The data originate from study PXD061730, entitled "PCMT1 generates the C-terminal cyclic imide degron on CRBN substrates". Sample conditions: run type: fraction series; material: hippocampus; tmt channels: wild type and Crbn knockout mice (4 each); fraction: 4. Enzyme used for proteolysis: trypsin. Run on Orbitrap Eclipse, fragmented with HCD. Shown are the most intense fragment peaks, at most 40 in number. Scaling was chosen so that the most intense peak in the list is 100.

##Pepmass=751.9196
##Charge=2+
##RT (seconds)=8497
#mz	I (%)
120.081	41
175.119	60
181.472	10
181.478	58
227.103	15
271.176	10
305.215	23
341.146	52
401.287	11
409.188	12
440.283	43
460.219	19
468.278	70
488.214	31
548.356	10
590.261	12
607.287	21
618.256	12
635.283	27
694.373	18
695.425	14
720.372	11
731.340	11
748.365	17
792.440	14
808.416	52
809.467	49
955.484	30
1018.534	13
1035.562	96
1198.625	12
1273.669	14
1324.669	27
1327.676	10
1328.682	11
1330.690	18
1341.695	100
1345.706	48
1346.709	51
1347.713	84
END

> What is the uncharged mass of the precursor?
1501.825 Da, obtained as 2 × (m/z − 1.00728).

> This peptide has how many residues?
The peptide is 9 residues long.

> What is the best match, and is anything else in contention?
(+304.21)-YPENFFLLR (99%)

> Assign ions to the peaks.
immonium F 120.08 | y1 175.12 | internal-PE 227.10 | y2-NH3 271.18 | cleaved tag 305.22 | internal-PEN 341.15 | y3 401.29 | internal-NFF 409.19 | a1 440.28 | b1 468.28 | internal-PENF 488.21 | y4 548.36 | internal-PENFF 635.28 | b3 694.37 | y5 695.43 | internal-PENFFL 748.37 | y6-NH3 792.44 | b4 808.42 | y6 809.47 | b5 955.48 | y8-NH3 1018.53 | y8 1035.56